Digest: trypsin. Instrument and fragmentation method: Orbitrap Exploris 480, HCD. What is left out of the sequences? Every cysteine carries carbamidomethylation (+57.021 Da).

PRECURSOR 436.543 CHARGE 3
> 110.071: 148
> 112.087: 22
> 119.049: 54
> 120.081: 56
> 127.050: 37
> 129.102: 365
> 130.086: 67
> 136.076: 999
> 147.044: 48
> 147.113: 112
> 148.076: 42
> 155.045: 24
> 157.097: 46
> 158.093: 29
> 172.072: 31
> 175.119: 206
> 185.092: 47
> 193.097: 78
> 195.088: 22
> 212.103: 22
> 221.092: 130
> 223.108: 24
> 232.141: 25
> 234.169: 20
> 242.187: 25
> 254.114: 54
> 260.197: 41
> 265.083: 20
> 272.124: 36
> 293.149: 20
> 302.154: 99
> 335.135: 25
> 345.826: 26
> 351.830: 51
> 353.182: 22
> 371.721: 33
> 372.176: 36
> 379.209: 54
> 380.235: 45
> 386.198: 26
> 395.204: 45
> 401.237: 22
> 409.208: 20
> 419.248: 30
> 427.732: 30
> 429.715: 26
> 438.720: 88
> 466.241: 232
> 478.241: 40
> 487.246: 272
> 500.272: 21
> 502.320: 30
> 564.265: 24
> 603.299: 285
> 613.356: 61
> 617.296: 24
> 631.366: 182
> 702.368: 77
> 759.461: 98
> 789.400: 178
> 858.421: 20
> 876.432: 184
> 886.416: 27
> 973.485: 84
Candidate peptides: {"YGNPSSVHSFGR": "secure, 99%"}
PTMs: none; Formula: C57H82N18O18; Calculated monoisotopic mass: 1306.6054 Da; Share of listed intensity explained: 69%; Bonds covered: 10 of 11; Protein match: Cysteine desulfurase IscS (nifS, A0A857DIL3); Location: 30-41; Protein's organism: Dehalobacter restrictus; Order taken from the database: Y1-G2
Explained peaks: 175.12: y1 | 232.14: y2 | 379.21: y3 | 466.24: y4 | 603.30: y5 | 302.15: y5++ | 702.37: y6 | 789.40: y7 | 395.20: y7++ | 876.43: y8 | 438.72: y8++ | 973.49: y9 | 487.25: y9++ | 221.09: b2 | 335.14: b3 | 158.09: y1-NH3 | 293.15: y5-H2O++ | 386.20: y7-H2O++ | 858.42: y8-H2O | 429.72: y8-H2O++ | 478.24: y9-H2O++ | 564.27: y11-NH3++ | 193.10: a2 | 157.10: internal PS-CO | 172.07: internal GN | 185.09: internal PS | 212.10: internal NP | 254.11: internal PSS-H2O | 272.12: internal PSS | 110.07: imm H | 112.09: imm R-NH3 | 120.08: imm F | 136.08: imm Y